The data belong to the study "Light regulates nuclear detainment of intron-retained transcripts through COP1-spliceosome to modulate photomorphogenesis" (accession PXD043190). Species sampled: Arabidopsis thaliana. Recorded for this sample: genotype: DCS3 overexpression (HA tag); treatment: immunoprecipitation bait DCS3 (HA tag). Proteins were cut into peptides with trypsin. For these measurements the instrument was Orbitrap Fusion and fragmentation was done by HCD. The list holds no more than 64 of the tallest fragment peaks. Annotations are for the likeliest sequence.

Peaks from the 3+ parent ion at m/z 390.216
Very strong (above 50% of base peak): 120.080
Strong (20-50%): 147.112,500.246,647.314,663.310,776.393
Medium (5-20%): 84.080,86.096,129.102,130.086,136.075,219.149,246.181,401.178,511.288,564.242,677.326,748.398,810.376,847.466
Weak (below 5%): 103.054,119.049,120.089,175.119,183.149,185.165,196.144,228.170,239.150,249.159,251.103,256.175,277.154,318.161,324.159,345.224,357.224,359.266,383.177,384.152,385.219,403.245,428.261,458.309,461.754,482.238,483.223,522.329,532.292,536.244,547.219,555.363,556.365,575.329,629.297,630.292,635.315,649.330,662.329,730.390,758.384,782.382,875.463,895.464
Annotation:
147.112  y1
246.181  y2
359.266  y3
522.329  y4
461.754  y7++
511.288  y8++
403.245  b3
532.292  b4
647.314  b5
324.159  b5++
810.376  b6
129.102  y1-H2O
130.086  y1-NH3
228.170  y2-H2O
630.292  b5-NH3
219.149  a2
782.382  a6
249.159  internal YL-CO
256.175  internal VR
277.154  internal YL
385.219  internal VRE
401.178  internal RED
500.246  internal VRED
564.242  internal REDY
84.080  K-NH3 immonium
86.096  L/I immonium
120.080  F immonium
136.075  Y immonium
Possible sequences:
* FVREDYLVK (99%)
Molecular formula: C55H85N13O15
Share of listed intensity explained: 70%
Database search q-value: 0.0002
Precursor neutral mass: 1167.626 Da